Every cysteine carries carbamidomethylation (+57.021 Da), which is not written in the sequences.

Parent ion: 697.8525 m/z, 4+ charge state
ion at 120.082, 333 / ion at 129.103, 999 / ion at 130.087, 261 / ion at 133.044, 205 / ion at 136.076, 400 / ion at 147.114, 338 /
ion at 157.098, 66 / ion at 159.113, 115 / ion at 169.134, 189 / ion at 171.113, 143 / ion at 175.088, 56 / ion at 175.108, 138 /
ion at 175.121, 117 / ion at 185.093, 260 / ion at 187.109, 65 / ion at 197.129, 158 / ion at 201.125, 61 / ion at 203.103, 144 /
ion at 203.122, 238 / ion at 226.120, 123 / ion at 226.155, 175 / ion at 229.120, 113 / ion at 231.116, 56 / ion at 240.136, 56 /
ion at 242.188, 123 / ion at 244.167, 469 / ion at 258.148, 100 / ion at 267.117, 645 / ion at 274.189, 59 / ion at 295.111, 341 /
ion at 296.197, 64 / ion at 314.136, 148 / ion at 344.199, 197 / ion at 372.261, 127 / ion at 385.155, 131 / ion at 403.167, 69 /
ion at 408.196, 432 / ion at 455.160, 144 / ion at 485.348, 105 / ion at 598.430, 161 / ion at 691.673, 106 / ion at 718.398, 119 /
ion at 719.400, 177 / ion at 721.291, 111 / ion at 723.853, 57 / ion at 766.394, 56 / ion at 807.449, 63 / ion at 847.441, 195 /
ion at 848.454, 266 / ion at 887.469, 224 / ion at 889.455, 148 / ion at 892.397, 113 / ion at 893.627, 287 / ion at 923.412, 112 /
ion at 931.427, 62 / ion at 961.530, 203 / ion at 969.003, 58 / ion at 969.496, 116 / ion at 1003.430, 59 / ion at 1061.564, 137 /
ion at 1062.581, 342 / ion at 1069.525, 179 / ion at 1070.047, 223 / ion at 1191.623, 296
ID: M(+15.99)FLGSVSNYCTNHAHCPVVIIKPK (prob. 99%)
Mods: oxidation on M1
Mass error: +5.4 ppm
Explained intensity: 54%
Bonds covered: 12 of 23
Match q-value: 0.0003
Observed mass: 2787.381 Da
Order not shown by the fragments: M1-F2, G4-V6, S7-N8, T11-C16, P17-V19
Fragment assignments: {"immonium F": 120.082, "y1-H2O": 129.103, "y1-NH3": 130.087, "immonium C(cam)": 133.044, "immonium Y": 136.076, "y1": 147.114, "y2-H2O": 226.155, "int(LGS-H2O)": 240.136, "y2": 244.167, "int(LGS)": 258.148, "a2": 267.117, "b2": 295.111, "int(PVV)": 296.197, "b3-CH4SO": 344.199, "y3": 372.261, "b3": 408.196, "y4": 485.348, "y5": 598.430, "y14(2+)": 807.449, "y15(2+)": 887.469, "y8": 893.627, "y16(2+)": 969.003, "y16(2+) 13C": 969.496, "y18(2+)": 1069.525}

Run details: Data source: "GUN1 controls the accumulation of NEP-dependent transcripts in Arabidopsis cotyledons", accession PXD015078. Species of origin: Arabidopsis thaliana. Recorded for this sample: strain: Col-0; genotype: wild type; material: seedlings (cotyledons); treatment: lincomycin; time: 6 days after sowing; extract: soluble protein fraction. The sample was digested using trypsin. MS/MS acquired on Q Exactive.